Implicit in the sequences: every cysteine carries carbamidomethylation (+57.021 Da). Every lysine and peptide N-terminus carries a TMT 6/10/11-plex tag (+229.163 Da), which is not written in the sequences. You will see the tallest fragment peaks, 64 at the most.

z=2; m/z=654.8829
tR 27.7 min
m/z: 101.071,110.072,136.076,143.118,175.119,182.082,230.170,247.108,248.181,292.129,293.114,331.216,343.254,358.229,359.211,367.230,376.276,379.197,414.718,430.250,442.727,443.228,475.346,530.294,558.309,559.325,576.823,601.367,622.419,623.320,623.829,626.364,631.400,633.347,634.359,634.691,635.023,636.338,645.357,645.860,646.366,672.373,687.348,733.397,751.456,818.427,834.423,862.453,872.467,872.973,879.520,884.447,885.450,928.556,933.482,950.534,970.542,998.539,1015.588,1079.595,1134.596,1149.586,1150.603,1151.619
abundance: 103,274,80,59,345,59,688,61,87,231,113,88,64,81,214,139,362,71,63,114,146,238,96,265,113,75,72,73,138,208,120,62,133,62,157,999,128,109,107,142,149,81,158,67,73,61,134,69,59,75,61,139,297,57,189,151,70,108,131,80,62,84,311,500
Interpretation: EAQEFVK (confidence 99%)
Mods: only the fixed ones
Chemical formula: C54[13C]8H99N11[15N]2O17
Calculated monoisotopic mass: 1307.7491 Da
Share of listed intensity explained: 30%
Backbone bonds with an ion: 6 of 6
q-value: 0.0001
Protein: BAI1-associated protein 3 (Baiap3, F1LVS1)
Residues: 1131-1137
Species: Rattus norvegicus
Precursor neutral mass: 1307.751 Da
Order taken from the database: none
Explained peaks:
101.071,imm. Q
230.170,tag ion
331.216,a1
359.211,b1
367.230,y4-H2O(2+)
376.276,y1
430.250,b2
475.346,y2
558.309,b3
622.419,y3
646.366,parent-NH3(2+)
687.348,b4
751.456,y4
834.423,b5
879.520,y5
933.482,b6
950.534,y6

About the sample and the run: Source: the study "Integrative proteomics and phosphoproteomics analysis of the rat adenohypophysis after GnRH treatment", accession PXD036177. Organism: Rattus norvegicus. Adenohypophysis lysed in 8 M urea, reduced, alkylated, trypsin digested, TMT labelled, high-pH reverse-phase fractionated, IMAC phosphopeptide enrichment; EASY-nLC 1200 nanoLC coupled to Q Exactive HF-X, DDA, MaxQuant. Cleaved with trypsin. The experiment used HCD for fragmentation.